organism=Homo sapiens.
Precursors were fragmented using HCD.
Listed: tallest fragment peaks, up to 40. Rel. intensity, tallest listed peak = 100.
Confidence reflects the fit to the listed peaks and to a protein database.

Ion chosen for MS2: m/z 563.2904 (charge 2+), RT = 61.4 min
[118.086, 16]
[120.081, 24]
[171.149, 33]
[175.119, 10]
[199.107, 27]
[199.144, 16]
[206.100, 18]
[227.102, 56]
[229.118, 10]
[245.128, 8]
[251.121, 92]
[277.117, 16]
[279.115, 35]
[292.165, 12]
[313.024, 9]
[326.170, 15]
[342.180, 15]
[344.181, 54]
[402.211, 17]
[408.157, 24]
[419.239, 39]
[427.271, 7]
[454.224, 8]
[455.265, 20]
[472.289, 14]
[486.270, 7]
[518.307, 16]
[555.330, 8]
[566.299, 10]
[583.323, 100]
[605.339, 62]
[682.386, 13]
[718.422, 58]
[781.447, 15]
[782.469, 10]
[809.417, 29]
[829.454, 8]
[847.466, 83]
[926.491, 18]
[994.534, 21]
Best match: MFELSVPFR, probability 0.99
Molecular formula: C53H80N12O13S; Calculated mass: 1124.5689 Da; Explained intensity: 49%; Backbone bonds with an ion: 7 of 8; Stretches of unproven order: P7-F8
Matched peaks:
- 175.119: y1 +R
- 419.239: y3 +PF
- 518.307: y4 +V
- 605.339: y5 +S
- 718.422: y6 +L
- 847.466: y7 +E
- 994.534: y8 +F
- 279.115: b2 +MF
- 408.157: b3 +E
- 402.211: y3-NH3
- 829.454: y7-H2O
- 251.121: a2
- 245.128: internal PF
- 277.117: internal FE
- 120.081: imm. F